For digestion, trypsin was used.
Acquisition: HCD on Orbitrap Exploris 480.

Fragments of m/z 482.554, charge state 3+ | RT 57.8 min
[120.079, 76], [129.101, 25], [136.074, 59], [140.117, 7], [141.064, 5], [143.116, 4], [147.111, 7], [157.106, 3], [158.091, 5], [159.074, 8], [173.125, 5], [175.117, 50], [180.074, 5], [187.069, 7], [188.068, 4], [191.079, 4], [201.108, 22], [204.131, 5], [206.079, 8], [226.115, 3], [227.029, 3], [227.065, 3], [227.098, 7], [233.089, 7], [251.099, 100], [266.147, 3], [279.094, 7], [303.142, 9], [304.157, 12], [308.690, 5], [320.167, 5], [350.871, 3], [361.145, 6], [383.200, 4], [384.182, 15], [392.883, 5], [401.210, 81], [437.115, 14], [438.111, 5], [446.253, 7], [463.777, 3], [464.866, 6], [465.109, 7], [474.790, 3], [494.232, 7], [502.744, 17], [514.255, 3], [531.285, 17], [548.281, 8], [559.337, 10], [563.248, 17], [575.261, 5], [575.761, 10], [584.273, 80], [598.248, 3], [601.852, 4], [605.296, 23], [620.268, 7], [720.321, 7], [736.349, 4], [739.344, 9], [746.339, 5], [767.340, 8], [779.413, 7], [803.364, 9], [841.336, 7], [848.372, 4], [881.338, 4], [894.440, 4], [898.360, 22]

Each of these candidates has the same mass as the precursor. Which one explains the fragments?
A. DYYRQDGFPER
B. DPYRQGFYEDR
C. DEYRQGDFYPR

Best fit: A

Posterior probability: 99%
Identified fragments: {"F immonium": 120.08, "Y immonium": 136.07, "y1-18": 157.11, "y1-17": 158.09, "y1": 175.12, "y3^2": 201.11, "PE internal": 227.10, "a2": 251.10, "b2": 279.09, "y2": 304.16, "YR internal": 320.17, "y3-18": 383.20, "y3-17": 384.18, "y3": 401.21, "y8-17^2": 494.23, "y8^2": 502.74, "y4": 548.28, "YRQD internal": 563.25, "y9-17^2": 575.76, "y9^2": 584.27, "y5": 605.30, "y6": 720.32, "b6": 841.34, "y7": 848.37, "b7-17": 881.34, "b7": 898.36}